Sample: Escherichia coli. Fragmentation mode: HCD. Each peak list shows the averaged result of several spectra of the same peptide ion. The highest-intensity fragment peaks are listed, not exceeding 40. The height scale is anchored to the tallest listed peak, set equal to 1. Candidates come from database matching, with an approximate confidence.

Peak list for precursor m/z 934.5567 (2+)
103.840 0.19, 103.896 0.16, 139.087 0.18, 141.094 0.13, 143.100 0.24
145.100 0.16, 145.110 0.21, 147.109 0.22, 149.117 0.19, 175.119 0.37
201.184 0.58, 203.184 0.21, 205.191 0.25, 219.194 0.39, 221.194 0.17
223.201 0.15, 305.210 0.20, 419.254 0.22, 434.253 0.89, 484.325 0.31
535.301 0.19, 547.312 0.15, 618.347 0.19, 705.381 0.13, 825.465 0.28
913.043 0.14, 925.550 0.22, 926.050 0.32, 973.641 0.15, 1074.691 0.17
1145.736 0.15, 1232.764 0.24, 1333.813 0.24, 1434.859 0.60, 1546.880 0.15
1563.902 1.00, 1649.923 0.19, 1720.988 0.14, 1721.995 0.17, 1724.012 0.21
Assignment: (+304.21)-ETTSATGK(+304.21)PVLR
Chance of being right: 99%
Modified residues: an iTRAQ 8-plex tag on the N-terminus and an iTRAQ 8-plex tag on K8
Theoretical neutral mass: 1867.0988 Da
Protein: Uncharacterized lipoprotein YdcL (ydcL, P64451)
Location: 43-54
Residues whose order the peaks leave open: G7-K8, P9-L11
Ion assignments:
m/z 1563.902: b10-NH3
m/z 434.253: b1
m/z 1434.859: y11
m/z 175.119: y1
m/z 926.050: parent-NH3++
m/z 484.325: y4
m/z 1333.813: y10
m/z 1232.764: y9
m/z 925.550: parent-H2O++
m/z 305.210: intact tag
m/z 618.347: b3-H2O
m/z 535.301: b2
m/z 1074.691: y7
m/z 1145.736: y8
m/z 973.641: y6
m/z 705.381: b4-H2O